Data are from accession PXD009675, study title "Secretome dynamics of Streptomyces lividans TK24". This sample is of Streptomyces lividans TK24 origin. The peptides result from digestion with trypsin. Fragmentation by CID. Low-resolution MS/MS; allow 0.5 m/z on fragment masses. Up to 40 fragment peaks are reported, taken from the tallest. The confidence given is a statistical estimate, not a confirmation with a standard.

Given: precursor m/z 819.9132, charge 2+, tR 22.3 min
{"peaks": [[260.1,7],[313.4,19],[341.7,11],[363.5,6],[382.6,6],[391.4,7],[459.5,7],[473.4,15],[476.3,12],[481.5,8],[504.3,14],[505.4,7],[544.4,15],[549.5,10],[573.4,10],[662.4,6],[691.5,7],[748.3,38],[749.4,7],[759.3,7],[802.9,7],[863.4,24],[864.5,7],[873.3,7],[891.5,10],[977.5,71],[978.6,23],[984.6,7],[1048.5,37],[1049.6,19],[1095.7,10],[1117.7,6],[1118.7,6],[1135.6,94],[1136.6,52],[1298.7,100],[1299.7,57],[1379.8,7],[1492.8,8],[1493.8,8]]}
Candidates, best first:
* IAGVYSANDGM[Oxidation]AGGVIK [very high]
Error: +2.2 ppm; Cleavages seen: 11 of 16; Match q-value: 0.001; Protein's organism: Streptomyces lividans; Precursor neutral mass: 1637.812 Da; Residues whose order the peaks leave open: I1-V4, G13-V15
Peak assignments:
  260.1 y2
  473.4 y5
  544.4 y6
  691.5 y7
  748.3 y8
  863.4 y9
  977.5 y10
  1048.5 y11
  1135.6 y12
  1298.7 y13
  504.3 b5
  662.4 b7
  891.5 b9
  1095.7 b11
  1492.8 b16
  1117.7 y12-H2O
  1118.7 y12-NH3
  573.4 b6-H2O
  759.3 b8-NH3
  873.3 b9-H2O
  313.4 a4
  476.3 a5
  749.4 y8 isotope
  864.5 y9 isotope
  978.6 y10 isotope
  1049.6 y11 isotope
  1136.6 y12 isotope
  1299.7 y13 isotope
  1493.8 b16 isotope